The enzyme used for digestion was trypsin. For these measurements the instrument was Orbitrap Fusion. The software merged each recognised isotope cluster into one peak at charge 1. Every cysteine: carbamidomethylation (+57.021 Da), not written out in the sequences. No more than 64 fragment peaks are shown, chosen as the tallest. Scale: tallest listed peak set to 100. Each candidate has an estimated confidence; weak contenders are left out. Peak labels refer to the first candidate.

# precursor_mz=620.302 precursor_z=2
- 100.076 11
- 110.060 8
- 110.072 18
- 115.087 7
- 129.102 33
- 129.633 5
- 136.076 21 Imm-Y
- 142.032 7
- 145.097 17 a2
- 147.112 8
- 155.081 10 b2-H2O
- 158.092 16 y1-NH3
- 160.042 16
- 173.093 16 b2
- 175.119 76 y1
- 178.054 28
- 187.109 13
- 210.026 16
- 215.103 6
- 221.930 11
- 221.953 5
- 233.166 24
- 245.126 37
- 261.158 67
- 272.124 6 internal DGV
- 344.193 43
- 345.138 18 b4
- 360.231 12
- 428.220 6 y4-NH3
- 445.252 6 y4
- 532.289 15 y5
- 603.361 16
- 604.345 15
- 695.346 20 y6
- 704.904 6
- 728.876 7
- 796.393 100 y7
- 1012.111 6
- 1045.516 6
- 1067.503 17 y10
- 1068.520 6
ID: ATDGVTYSGVNR (99%)
Modifications: none; Calculated monoisotopic mass: 1238.5891 Da; Explained intensity: 44%; Cleavages seen: 7 of 11; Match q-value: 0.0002; Precursor neutral mass: 1238.589 Da; Residues the ladder does not order: A1-T2, D3-G4, G9-N11